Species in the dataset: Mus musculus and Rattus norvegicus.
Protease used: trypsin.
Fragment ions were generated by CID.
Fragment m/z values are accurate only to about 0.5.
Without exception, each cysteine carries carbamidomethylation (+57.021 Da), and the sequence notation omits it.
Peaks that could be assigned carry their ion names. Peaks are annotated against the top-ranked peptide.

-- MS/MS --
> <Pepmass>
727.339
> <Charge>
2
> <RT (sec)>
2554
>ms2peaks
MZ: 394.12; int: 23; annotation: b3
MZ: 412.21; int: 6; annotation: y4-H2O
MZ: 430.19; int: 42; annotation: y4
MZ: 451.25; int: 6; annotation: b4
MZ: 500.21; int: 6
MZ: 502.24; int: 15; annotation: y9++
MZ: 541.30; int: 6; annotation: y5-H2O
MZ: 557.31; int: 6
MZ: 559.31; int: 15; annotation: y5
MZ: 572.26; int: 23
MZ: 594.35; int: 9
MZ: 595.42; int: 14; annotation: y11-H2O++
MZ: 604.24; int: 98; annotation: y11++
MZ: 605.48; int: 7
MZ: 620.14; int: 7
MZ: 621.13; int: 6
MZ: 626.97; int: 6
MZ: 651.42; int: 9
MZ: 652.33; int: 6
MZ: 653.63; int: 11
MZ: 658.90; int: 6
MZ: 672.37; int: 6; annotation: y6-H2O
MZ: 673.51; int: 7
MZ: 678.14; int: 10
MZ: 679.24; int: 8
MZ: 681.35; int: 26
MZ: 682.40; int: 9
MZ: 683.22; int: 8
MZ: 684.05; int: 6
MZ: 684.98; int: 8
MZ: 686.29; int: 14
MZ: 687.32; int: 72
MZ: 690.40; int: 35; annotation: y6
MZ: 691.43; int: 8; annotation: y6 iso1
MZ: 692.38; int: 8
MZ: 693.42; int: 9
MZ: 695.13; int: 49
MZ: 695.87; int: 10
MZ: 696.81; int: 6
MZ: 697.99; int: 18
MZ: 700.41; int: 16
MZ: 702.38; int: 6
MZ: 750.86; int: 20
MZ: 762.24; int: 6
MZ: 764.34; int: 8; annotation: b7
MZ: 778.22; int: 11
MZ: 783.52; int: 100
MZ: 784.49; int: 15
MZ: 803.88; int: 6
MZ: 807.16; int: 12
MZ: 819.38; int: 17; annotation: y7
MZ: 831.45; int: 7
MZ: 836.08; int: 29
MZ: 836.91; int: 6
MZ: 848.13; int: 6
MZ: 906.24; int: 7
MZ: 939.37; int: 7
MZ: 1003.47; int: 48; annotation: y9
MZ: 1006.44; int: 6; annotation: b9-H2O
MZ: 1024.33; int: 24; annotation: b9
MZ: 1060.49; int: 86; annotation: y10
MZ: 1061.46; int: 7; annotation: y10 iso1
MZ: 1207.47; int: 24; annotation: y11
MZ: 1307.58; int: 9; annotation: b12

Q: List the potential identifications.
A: FVM(ox)GPSEMEPSVK
Confidence in the match: 99%

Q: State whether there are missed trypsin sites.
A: No site was missed.

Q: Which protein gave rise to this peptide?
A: Protein turtle homolog B (Igsf9b, E9PZ19, Mus musculus), residues 858 to 870 (not unique: other genes encoding it, 1).

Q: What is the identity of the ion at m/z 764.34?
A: The signal at m/z 764.34 is annotated b7: the first 7 residues (FVMGPSE), charge 1+.